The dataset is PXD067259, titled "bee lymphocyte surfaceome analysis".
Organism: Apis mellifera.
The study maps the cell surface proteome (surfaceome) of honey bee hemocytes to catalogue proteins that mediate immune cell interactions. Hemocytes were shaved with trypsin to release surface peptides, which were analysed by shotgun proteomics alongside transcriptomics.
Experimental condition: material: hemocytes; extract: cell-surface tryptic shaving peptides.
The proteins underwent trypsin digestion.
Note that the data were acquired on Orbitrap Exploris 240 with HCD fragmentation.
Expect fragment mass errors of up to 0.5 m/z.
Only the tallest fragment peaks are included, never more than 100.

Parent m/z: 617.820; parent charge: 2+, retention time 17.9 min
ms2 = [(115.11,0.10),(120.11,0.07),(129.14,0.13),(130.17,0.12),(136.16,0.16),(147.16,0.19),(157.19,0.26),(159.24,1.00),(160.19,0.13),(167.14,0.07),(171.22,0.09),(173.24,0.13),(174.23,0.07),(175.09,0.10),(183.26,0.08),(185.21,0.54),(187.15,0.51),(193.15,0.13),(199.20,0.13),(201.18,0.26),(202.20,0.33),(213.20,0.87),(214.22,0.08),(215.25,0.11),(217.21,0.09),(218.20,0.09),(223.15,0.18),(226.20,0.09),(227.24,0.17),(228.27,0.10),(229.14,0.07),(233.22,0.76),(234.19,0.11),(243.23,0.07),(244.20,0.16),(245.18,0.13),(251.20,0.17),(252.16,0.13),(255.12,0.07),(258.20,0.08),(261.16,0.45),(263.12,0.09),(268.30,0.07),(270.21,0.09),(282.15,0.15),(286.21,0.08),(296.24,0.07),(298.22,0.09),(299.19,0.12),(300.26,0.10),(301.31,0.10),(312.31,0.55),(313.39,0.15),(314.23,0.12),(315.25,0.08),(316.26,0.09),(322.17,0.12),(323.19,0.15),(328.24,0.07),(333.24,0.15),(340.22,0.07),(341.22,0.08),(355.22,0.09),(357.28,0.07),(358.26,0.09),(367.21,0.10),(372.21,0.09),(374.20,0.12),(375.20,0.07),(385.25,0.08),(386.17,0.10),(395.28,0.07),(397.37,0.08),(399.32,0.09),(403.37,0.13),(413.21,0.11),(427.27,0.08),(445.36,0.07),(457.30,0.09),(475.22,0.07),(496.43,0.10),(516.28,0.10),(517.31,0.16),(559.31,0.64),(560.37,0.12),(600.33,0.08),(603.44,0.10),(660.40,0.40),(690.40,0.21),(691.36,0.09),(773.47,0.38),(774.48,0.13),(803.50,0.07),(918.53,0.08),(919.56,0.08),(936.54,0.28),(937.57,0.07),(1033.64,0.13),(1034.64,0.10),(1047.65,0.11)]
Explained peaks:
mz,ion
559.31,y5+
660.40,y6+
773.47,y7+
202.20,b2+
936.54,y8+
147.16,y1+
517.31,y9++
136.16,imm. Y
282.15,b3-NH3+
333.24,y3+
1033.64,y9+
774.48,y7+ isotope
129.14,y1-H2O+
299.19,b3+
560.37,y5+ isotope
1034.64,y9+ isotope
316.26,y3-NH3+
918.53,y8-H2O+
937.57,y8+ isotope
Peptide: SNPYLTPESVK
How sure: secure, 99%
Other contenders: none close
Chemical formula: C55H87N13O19; Share of listed intensity explained: 24%; Source protein: Constitutive coactivator of PPAR-gamma-like protein 1 (LOC413912, A0A7M7GS52); Observed mass: 1233.625 Da; Stretches of unproven order: S1-N2, P7-E8, S9-V10